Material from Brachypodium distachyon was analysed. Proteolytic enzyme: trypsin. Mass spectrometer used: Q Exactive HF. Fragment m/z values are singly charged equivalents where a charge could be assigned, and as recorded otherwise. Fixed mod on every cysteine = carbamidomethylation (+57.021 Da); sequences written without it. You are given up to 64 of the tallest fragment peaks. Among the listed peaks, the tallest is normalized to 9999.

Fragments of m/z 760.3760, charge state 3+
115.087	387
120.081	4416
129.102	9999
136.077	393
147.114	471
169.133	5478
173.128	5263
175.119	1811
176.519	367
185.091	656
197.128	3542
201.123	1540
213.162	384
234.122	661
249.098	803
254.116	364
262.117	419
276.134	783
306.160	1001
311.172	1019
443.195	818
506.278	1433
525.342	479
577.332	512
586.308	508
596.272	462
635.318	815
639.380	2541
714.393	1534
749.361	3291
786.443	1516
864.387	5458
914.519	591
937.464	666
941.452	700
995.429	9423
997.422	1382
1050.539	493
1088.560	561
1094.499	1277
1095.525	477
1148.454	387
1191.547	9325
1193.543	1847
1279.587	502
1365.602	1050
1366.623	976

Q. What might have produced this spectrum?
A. SIKPVNFQSSPVMDNETVMR
Conf.: almost certain

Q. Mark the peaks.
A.
995.429: y8
1191.547: y10
169.133: internal PV-CO
864.387: y7
173.128: a2
120.081: F immonium
197.128: internal PV
749.361: y6
639.380: b6
175.119: y1
201.123: b2
786.443: b7
506.278: y4
1094.499: y9
1365.602: y12
311.172: internal PVN
306.160: y2
443.195: internal PVMD
635.318: y5
276.134: internal FQ
234.122: internal NF-CO
185.091: internal SP
914.519: b8
1088.560: b10
525.342: b5
596.272: y10^2+
262.117: internal NF

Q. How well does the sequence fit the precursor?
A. The theoretical value, m/z 760.3768, yields a relative error of -1.1 ppm.

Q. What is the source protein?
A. glutamate synthase (ferredoxin) (LOC100827937, I1GRK9), residues 519 to 538.

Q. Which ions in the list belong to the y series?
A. y1, y2, y4, y5, y6, y7, y8, y9, y10 and y12.

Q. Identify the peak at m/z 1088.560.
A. The peak at m/z 1088.560 belongs to b10, i.e. the first 10 residues (SIKPVNFQSS), charge 1+.